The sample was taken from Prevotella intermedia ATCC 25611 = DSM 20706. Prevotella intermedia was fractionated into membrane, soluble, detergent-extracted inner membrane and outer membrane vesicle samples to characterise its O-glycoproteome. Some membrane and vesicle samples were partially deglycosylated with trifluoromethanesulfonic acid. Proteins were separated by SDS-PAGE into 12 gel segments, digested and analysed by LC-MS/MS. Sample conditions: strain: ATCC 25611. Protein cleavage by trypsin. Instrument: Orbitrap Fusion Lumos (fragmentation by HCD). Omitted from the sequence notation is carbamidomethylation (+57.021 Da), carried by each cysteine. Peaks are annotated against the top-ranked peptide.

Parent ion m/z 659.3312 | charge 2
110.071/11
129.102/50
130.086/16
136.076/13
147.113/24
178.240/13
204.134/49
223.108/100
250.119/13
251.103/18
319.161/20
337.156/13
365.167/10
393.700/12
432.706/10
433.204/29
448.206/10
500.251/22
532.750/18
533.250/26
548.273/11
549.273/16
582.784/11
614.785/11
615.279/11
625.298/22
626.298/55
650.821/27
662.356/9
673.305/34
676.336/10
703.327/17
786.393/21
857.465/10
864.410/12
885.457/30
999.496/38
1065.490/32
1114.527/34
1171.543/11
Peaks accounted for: 110.071 -> Imm-H, 129.102 -> y1-H2O, 130.086 -> y1-NH3, 136.076 -> Imm-Y, 147.113 -> y1, 204.134 -> y2, 319.161 -> y3, 337.156 -> b5++, 393.700 -> b6++, 433.204 -> y4, 500.251 -> b8++, 650.821 -> precursor-NH3++, 673.305 -> b5, 786.393 -> b6, 857.465 -> a7, 885.457 -> b7, 999.496 -> b8, 1114.527 -> b9, 1171.543 -> b10
Call: RSHYEIVNDGK 99%
Modifications: none | Calculated mass: 1316.6473 Da | Precursor mass error: +0.4 ppm | Explained intensity: 52% | Bonds covered: 6 of 10 | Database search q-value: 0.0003 | Species: Prevotella intermedia | Residues whose order the peaks leave open: R1-E5